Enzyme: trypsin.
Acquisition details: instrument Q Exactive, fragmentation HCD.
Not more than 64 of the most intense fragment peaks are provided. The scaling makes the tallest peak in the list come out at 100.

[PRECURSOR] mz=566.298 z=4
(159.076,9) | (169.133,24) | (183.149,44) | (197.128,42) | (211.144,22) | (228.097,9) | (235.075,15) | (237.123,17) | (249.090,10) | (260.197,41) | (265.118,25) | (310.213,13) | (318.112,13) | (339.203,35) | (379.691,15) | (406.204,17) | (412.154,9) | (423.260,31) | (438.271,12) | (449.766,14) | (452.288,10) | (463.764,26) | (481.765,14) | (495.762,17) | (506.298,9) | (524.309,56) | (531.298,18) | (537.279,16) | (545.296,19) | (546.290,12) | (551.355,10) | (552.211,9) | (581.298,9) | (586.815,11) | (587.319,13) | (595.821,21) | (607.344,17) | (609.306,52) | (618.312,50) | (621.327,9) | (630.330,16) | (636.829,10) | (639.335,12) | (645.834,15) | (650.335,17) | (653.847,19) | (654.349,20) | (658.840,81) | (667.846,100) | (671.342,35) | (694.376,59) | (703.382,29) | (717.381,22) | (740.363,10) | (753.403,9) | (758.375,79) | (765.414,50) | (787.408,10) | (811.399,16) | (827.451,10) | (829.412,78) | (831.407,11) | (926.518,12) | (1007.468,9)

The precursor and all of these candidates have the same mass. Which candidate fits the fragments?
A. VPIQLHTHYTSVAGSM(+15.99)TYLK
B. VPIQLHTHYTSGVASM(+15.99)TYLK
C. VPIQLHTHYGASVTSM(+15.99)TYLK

VPIQLHTHYTSGVASM(+15.99)TYLK, candidate B.

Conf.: almost certain, 99%
Fragment annotation:
667.85: b12^2
658.84: b12-H2O^2
758.38: y6
829.41: y7
694.38: y6-CH4SO
524.31: y4
765.41: y7-CH4SO
183.15: int(PI-CO)
197.13: b2
260.20: y2
671.34: y5
339.20: int(PIQ)
423.26: y3
463.76: b8^2
265.12: int(YT)
169.13: a2
211.14: int(PI)
717.38: b13^2
595.82: b10^2
545.30: b9^2
406.20: y7-H2O^2
607.34: y5-CH4SO
237.12: int(YT-CO)
811.40: y7-H2O
630.33: b11-H2O^2
235.08: int(SM(+15.99))
379.69: y6^2
587.32: b10-H2O^2 isotope
310.21: b3
639.34: b11^2
926.52: b8
438.27: b4
586.82: b10-H2O^2
740.36: y6-H2O
551.36: b5
787.41: b15-H2O^2
452.29: int(PIQL)
249.09: int(M(+15.99)T)
506.30: y4-H2O
412.15: int(M(+15.99)TY)
159.08: int(AS)